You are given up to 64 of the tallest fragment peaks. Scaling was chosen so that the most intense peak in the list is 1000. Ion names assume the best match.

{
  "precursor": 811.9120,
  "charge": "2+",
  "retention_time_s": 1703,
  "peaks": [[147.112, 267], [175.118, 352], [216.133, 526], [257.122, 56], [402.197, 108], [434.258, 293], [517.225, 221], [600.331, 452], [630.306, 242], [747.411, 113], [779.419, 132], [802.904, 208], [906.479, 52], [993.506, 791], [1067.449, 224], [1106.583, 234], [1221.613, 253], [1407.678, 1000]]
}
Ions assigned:
1407.678: y(13)
993.506: y(9)
216.133: b(2)
434.258: y(4)
147.112: y(1)
1221.613: y(11)
630.306: b(6)
1106.583: y(10)
517.225: b(5)
802.904: parent-H2O²⁺
402.197: b(4)
906.479: y(8)
Peptide call: SKGEDISEETITSVK (99%)
Molecular formula: C67H115N17O29
Theoretical neutral mass: 1621.8047 Da
Share of listed intensity explained: 76%

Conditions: Shotgun palaeoproteomics of ancient human dental calculus from Mongol-era elite individuals in permafrost burials was used to detect dietary proteins, especially milk proteins from yak, horse, cattle and sheep/goat. Calculus from 11 adult individuals was analysed, one run per individual, with no experimental groups. Sample details: organism: Homo sapiens; material: dental calculus (archaeological); extract: SP3 protein extraction, trypsin digest. Protein cleavage by trypsin.